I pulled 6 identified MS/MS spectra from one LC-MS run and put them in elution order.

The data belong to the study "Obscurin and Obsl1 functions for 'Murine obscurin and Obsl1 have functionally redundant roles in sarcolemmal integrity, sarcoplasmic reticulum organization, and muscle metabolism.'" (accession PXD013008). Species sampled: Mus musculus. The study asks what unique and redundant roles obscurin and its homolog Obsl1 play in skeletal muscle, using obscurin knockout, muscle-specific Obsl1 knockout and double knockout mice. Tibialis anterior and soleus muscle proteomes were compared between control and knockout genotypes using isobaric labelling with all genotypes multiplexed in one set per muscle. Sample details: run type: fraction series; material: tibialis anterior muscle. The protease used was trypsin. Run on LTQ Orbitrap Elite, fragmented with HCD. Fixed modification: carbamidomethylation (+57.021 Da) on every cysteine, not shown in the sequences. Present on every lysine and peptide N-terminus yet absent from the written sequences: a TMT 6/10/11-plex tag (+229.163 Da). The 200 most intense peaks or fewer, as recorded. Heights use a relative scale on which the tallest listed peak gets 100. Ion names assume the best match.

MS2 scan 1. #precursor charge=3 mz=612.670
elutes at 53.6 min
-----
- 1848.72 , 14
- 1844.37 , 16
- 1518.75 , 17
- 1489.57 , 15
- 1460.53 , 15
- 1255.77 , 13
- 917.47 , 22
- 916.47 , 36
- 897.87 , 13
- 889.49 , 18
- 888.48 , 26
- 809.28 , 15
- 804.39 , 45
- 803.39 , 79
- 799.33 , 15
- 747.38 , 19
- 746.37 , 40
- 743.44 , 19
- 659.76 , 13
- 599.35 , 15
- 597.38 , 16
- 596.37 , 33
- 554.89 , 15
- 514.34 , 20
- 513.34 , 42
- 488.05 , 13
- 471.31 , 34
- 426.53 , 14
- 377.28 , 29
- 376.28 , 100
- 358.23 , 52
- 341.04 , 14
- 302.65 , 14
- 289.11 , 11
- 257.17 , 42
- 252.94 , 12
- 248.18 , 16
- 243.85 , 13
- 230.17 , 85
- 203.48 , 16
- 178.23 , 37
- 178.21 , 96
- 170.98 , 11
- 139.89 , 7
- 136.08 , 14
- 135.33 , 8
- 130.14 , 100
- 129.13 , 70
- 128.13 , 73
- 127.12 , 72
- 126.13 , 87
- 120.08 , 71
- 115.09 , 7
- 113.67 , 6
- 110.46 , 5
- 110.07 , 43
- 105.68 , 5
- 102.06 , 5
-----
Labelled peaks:
mz,ion
376.28,y1 +K
513.34,y2 +H
257.17,y2++
358.23,b1 +Q
471.31,b2 +I
746.37,b4 +CD
803.39,b5 +G
916.47,b6 +I
596.37,y3-CH4SO
743.44,y4-CH4SO
888.48,a6
110.07,H immonium
120.08,F immonium
230.17,whole tag
126.13,tag reporter
127.12,tag reporter
128.13,tag reporter
129.13,tag reporter
130.14,tag reporter
377.28,y1 13C
514.34,y2 13C
804.39,b5 13C
889.49,a6 13C
917.47,b6 13C
Hits: {"QICDGILFM(+15.99)HK": "99%"}
Protein match: Myosin light chain kinase 2, skeletal/cardiac muscle (Mylk2, Q8VCR8)
Protein positions: 406-416

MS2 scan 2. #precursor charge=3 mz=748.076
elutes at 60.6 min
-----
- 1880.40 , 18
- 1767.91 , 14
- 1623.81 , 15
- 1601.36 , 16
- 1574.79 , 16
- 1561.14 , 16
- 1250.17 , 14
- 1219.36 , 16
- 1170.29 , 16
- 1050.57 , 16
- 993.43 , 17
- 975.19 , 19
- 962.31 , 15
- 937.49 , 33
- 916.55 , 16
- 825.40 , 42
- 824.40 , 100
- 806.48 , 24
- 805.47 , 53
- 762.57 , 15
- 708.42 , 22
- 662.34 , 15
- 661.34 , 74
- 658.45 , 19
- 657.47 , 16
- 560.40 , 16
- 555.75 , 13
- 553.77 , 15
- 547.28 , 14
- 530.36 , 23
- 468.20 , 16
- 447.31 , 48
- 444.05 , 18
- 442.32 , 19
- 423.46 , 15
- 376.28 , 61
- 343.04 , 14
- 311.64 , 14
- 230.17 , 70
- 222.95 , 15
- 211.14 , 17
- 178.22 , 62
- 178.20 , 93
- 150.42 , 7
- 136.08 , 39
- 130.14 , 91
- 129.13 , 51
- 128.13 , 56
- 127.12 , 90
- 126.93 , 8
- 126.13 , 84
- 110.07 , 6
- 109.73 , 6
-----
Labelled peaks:
mz,ion
376.28,y1 +K
447.31,y2 +A
708.42,y5 +GGF
805.47,y6 +P
661.34,b5
824.40,b6 +Y
937.49,b7 +I
1050.57,b8 +L
1574.79,b14-NH3
136.08,Y immonium
230.17,whole tag
126.13,tag reporter
127.12,tag reporter
128.13,tag reporter
129.13,tag reporter
130.14,tag reporter
806.48,y6 13C
825.40,b6 13C
Hits: {"TDSGAYILTATNPGGFAK": "90%"}
Protein match: Titin (Ttn, A2ASS6)
Protein positions: 23316-23333

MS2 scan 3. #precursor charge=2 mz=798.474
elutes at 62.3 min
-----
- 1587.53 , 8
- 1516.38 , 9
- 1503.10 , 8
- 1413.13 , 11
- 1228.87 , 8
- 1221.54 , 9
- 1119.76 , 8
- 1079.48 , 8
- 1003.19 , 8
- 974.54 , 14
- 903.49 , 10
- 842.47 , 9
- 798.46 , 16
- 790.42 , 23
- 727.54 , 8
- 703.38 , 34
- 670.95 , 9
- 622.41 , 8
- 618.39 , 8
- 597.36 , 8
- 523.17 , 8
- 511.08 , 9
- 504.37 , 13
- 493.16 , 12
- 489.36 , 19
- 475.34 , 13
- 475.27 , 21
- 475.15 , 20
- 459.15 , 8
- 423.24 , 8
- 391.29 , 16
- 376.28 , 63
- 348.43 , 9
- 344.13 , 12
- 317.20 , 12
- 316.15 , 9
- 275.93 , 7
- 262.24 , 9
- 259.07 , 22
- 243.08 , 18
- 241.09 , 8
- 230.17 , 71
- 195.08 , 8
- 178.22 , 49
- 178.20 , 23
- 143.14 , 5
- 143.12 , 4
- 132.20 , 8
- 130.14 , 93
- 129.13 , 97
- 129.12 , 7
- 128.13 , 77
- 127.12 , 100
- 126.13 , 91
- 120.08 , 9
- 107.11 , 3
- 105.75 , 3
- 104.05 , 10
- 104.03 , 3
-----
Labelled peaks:
mz,ion
376.28,y1 +K
475.34,y2 +V
622.41,y3 +F
317.20,b1 +S
475.27,b3 +AS
703.38,b5 +ID
790.42,b6 +S
903.49,b7 +L
974.54,b8 +A
316.15,int SID
120.08,F immonium
230.17,whole tag
126.13,tag reporter
127.12,tag reporter
128.13,tag reporter
129.13,tag reporter
130.14,tag reporter
Hits: {"SASIDSLAFVK": "99%"}
Protein match: Carnitine O-acetyltransferase (Crat, P47934)
Protein positions: 470-480

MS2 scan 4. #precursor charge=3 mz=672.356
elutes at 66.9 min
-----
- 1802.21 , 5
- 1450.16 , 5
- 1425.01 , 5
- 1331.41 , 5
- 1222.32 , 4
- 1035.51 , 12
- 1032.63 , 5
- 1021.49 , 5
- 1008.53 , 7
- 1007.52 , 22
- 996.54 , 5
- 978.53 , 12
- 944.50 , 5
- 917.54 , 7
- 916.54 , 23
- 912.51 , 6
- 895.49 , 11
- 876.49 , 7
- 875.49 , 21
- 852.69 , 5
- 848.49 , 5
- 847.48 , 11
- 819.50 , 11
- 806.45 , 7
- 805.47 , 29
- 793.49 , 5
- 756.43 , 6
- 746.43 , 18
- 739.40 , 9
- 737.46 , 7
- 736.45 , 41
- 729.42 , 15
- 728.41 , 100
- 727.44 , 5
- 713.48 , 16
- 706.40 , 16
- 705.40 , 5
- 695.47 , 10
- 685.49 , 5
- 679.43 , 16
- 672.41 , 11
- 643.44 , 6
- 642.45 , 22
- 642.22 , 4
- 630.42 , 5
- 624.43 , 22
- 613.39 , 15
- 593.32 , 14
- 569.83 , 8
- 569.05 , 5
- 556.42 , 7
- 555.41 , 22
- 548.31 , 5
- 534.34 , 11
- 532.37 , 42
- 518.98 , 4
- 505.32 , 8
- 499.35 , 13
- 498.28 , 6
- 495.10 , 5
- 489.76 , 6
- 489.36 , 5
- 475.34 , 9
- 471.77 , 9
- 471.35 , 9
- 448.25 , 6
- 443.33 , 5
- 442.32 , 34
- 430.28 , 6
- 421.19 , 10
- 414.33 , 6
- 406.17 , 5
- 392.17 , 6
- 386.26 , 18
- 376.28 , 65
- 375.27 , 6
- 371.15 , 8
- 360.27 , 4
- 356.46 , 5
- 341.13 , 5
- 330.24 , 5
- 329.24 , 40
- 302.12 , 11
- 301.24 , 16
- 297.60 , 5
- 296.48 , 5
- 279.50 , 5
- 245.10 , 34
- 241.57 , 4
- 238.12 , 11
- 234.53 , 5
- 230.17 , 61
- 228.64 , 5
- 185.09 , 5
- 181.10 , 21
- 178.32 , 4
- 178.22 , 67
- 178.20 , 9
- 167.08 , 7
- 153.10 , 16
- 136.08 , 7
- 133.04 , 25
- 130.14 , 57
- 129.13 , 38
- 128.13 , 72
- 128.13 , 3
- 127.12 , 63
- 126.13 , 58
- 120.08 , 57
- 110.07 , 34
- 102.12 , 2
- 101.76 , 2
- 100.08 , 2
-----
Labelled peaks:
mz,ion
376.28,y1 +K
475.34,y2 +V
532.37,y3 +G
679.43,y4 +F
736.45,y5 +G
329.24,b1 +V
386.26,b2 +G
499.35,b3 +I
613.39,b4 +N
728.41,b5 +D
875.49,b6 +F
1035.51,b7 +C
819.50,y6-CH4SO
916.54,y7-CH4SO
301.24,a1
471.35,a3
847.48,a6
1007.52,a7
302.12,int PM(+15.99)G
120.08,F immonium
133.04,C(cam) immonium
230.17,whole tag
126.13,tag reporter
127.12,tag reporter
128.13,tag reporter
128.13,tag reporter
129.13,tag reporter
130.14,tag reporter
330.24,b1 13C
729.42,b5 13C
737.46,y5 13C
848.49,a6 13C
876.49,b6 13C
917.54,y7-CH4SO 13C
1008.53,a7 13C
Hits: {"VGINDFCPM(+15.99)GFGVK": "99%"}
Protein match: Biglycan (Bgn, P28653)
Protein positions: 316-329

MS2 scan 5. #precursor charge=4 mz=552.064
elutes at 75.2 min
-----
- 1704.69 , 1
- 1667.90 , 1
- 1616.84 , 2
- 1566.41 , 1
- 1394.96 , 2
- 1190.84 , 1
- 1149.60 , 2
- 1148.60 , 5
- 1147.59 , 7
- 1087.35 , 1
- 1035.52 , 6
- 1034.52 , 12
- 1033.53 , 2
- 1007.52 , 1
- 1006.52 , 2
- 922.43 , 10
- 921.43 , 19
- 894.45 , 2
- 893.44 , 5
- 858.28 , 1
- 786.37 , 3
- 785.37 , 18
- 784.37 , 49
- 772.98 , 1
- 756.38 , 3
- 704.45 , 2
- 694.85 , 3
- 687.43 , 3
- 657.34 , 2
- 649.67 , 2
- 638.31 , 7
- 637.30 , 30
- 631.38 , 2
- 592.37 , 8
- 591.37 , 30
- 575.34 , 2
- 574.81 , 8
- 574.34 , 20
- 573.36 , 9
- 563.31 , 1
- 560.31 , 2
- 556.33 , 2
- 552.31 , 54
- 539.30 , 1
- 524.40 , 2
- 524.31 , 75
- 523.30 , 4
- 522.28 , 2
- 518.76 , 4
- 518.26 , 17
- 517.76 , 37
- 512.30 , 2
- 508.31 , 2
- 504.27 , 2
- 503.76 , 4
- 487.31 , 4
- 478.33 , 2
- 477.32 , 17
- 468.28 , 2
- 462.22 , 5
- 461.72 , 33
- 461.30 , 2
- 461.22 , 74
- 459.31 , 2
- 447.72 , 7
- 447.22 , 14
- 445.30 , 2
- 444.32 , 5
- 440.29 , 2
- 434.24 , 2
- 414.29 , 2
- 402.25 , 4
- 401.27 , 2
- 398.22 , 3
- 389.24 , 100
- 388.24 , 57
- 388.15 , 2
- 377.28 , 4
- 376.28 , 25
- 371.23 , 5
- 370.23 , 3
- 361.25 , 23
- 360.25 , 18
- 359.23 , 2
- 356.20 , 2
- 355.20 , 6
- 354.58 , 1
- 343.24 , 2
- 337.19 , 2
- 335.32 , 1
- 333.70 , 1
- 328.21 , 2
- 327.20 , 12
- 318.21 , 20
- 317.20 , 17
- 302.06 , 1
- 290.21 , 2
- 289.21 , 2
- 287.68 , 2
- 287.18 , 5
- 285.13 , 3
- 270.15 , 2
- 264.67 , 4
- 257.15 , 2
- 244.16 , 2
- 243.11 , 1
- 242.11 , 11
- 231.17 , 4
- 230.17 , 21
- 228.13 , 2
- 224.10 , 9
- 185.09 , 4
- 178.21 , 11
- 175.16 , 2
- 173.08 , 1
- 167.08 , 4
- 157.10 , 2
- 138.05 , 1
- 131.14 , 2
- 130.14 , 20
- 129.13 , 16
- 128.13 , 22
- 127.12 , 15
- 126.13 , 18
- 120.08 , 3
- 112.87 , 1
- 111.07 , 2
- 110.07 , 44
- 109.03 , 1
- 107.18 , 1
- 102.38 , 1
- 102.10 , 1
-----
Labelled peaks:
mz,ion
376.28,y1 +K
477.32,y2 +T
591.37,y3 +N
704.45,y4 +I
522.28,b2 +EY
637.30,b3 +D
784.37,b4 +F
921.43,b5 +H
461.22,b5++
1034.52,b6 +L
517.76,b6++
1147.59,b7 +L
694.85,b10++ +PSG
459.31,y2-H2O
573.36,y3-H2O
574.34,y3-NH3
287.18,y3-H2O++
687.43,y4-NH3
504.27,b2-H2O
657.34,b9-H2O++
756.38,a4
893.44,a5
1006.52,a6
157.10,int PS-CO
167.08,int PS-H2O
185.09,int PS
224.10,int PSG-H2O
228.13,int IN
242.11,int PSG
285.13,int FH
355.20,int LPSG
398.22,int FHL
468.28,int PSGII
110.07,H immonium
120.08,F immonium
230.17,whole tag
126.13,tag reporter
127.12,tag reporter
128.13,tag reporter
129.13,tag reporter
130.14,tag reporter
131.14,tag reporter
111.07,H immonium 13C
231.17,whole tag 13C
243.11,int PSG 13C
356.20,int LPSG 13C
377.28,y1 13C
461.72,b5++ 13C
462.22,b5++ 13C2
478.33,y2 13C
518.26,b6++ 13C
518.76,b6++ 13C2
592.37,y3 13C
638.31,b3 13C
785.37,b4 13C
786.37,b4 13C2
894.45,a5 13C
922.43,b5 13C
1007.52,a6 13C
1035.52,b6 13C
1148.60,b7 13C
1149.60,b7 13C2
Hits: {"EYDFHLLPSGIINTK": "99%"}
Protein match: Adenylosuccinate synthetase isozyme 1 (Adss1, P28650)
Protein positions: 79-93

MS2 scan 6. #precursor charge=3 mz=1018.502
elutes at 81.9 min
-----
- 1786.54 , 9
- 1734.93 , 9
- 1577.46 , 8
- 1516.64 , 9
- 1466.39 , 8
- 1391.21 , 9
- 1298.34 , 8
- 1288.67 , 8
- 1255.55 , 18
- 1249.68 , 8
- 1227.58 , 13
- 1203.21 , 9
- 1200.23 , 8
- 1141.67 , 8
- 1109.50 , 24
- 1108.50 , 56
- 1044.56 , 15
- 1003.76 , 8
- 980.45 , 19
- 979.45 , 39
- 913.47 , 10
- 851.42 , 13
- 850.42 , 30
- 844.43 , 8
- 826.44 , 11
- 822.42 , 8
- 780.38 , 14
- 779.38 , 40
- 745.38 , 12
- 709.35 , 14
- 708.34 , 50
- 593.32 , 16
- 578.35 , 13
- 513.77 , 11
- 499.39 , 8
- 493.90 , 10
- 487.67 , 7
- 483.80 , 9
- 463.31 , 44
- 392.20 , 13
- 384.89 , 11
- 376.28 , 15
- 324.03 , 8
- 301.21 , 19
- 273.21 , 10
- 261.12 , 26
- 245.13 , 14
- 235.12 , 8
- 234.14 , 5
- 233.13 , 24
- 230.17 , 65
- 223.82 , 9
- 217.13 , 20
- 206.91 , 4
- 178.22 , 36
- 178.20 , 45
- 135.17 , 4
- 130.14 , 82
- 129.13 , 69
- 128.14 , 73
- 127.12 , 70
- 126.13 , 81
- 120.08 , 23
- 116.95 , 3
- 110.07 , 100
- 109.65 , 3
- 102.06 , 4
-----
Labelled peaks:
mz,ion
376.28,y1 +K
463.31,y2 +S
578.35,y3 +D
826.44,y5 +TF
1044.56,y7 +FA
1288.67,y9 +PF
301.21,b1 +A
593.32,b3 +YE
708.34,b4 +D
779.38,b5 +A
850.42,b6 +A
979.45,b7 +E
1108.50,b8 +E
1255.55,b9 +F
513.77,y7-H2O++
273.21,a1
822.42,a6
1227.58,a9
217.13,int PF-CO
233.13,int PY-CO
235.12,int HP
245.13,int PF
261.12,int PY
392.20,int PFF
102.06,E immonium
110.07,H immonium
120.08,F immonium
230.17,whole tag
126.13,tag reporter
127.12,tag reporter
128.14,tag reporter
129.13,tag reporter
130.14,tag reporter
709.35,b4 13C
780.38,b5 13C
851.42,b6 13C
980.45,b7 13C
1109.50,b8 13C
Hits: {"AYEDAAEEFHPYIPFFATFDSK": "99%"}
Protein match: Calsequestrin-1 (Casq1, O09165)
Protein positions: 196-217